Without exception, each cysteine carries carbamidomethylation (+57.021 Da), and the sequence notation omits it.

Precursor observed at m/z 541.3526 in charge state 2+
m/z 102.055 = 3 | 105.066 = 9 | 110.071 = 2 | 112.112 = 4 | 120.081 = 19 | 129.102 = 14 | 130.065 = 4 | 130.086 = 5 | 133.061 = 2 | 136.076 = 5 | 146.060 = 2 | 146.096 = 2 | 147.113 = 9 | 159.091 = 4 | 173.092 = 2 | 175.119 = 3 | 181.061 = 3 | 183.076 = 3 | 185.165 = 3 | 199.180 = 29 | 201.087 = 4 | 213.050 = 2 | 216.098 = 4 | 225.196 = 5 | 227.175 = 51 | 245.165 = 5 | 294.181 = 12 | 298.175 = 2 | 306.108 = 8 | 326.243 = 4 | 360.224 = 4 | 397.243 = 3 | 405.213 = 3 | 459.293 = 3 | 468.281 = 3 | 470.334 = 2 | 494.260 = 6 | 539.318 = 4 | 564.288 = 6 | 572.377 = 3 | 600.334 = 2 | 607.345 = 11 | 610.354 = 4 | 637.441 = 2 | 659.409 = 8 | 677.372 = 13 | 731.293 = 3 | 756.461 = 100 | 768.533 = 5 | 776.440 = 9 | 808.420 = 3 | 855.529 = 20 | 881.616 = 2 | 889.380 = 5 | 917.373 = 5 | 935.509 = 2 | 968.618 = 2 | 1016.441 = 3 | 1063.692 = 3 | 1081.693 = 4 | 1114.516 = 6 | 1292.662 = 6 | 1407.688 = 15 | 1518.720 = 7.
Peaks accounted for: 147.113 y1 +K | 360.224 y4 +AAA | 459.293 y5 +V | 572.377 y6 +L | 659.409 y7 +S | 756.461 y8 +P | 855.529 y9 +V | 968.618 y10 +L | 227.175 b2 +LL | 326.243 b3 +V | 129.102 y1-H2O | 130.086 y1-NH3 | 199.180 a2 | 1081.693 p | 298.175 int(PSL) | 397.243 int(LVPS) | 468.281 int(PSLVA) | 539.318 int(PSLVAA)
Rank 1: LLVPSLVAAAK
Confidence: 99%
Monoisotopic mass: 1080.6907 Da
Matched intensity: 53%
Backbone bonds with an ion: 8 of 10
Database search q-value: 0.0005
Precursor neutral mass: 1080.691 Da
Order not shown by the fragments: none

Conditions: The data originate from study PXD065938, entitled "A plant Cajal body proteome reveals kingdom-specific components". Sample: Nicotiana benthamiana. Recorded for this sample: material: leaf nuclear fractions and isolated Cajal bodies; extract: fluorescence-activated sorted nuclei and particles, crosslink reversed; method: label-free, Orbitrap Exploris 480, top20 HCD; pooled peak list. Proteolysis: trypsin. The peak lists were processed by MaxQuant, which moves fragments of known charge to their 1+ m/z.